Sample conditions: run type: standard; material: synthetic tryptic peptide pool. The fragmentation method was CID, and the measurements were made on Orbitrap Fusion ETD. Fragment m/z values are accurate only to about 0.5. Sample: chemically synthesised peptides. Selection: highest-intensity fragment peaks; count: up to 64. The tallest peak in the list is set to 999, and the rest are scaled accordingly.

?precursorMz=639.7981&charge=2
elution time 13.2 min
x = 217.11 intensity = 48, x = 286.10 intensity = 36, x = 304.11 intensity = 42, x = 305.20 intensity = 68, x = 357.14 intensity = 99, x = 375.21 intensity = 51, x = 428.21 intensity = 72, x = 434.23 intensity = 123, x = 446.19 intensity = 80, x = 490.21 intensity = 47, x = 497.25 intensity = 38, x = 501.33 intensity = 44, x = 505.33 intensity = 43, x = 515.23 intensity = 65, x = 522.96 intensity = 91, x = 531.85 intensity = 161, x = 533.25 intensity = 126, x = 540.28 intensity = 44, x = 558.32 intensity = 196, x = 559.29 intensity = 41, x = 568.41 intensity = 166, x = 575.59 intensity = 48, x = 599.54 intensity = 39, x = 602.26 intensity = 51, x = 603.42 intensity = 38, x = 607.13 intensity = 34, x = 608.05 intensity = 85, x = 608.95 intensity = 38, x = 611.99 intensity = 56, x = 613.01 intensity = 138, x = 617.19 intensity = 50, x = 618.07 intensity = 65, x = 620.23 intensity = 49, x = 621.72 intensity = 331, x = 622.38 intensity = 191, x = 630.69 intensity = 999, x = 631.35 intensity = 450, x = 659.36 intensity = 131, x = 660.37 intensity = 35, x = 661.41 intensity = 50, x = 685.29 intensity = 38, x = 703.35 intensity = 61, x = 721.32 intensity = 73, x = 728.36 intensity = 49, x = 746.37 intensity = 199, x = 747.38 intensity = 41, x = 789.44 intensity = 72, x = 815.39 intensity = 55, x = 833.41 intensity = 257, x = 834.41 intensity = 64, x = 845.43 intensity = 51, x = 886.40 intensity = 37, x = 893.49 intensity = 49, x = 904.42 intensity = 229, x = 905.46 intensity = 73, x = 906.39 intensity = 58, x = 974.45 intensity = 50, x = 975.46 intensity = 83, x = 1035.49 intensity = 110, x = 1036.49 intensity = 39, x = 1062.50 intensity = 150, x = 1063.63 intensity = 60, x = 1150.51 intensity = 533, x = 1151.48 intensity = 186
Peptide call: no peptide assigned